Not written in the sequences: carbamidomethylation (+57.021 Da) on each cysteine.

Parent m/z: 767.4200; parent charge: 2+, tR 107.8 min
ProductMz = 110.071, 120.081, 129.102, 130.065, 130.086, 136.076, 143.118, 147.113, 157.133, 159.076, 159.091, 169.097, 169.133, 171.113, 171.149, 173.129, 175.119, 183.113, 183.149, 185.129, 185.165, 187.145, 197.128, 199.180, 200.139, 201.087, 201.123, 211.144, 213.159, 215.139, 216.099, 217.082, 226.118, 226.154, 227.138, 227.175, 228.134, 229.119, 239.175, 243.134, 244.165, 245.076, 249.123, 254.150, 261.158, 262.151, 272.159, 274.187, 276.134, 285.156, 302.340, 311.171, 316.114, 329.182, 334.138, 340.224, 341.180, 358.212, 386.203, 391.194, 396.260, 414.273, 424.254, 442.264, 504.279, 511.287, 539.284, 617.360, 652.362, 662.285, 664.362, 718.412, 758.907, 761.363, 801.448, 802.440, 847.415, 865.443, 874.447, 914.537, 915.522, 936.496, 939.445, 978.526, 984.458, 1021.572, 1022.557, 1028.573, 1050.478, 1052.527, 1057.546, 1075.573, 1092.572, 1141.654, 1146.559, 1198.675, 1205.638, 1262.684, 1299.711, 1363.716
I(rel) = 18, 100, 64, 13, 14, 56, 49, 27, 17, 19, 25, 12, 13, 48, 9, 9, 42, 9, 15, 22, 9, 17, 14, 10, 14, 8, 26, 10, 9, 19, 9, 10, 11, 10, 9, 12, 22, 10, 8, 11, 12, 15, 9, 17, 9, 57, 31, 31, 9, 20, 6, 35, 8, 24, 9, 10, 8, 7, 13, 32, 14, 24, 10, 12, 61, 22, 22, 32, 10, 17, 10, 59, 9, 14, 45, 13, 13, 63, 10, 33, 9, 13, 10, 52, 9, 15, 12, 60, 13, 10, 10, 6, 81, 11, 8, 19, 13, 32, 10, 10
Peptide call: GLTGLNLM(+15.99)TILESR
Confidence: 99%
Also possible: none close
Mods: oxidation on M8 | Elemental formula: C65H116N18O22S | Calculated mass: 1532.8232 Da | Mass error: +1.4 ppm | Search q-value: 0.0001 | Stretches of unproven order: G1-L2
Ions assigned: 143.118 -> a2; 171.113 -> b2; 175.119 -> y1; 244.165 -> a3; 254.150 -> b3-18; 262.151 -> y2; 272.159 -> b3; 285.156 -> int. GLN; 311.171 -> b4-18; 329.182 -> b4; 386.203 -> int. TGLN; 391.194 -> y3; 414.273 -> a5; 424.254 -> b5-18; 442.264 -> b5; 504.279 -> y4; 539.284 -> b6-17; 617.360 -> y5; 652.362 -> b7-17; 718.412 -> y6; 758.907 -> p-17^2+; 801.448 -> y7-64; 865.443 -> y7; 978.526 -> y8; 1028.573 -> y9-64; 1092.572 -> y9; 1141.654 -> y10-64; 1198.675 -> y11-64; 1205.638 -> y10; 1262.684 -> y11; 1363.716 -> y12

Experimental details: Proteins were proteolysed with trypsin.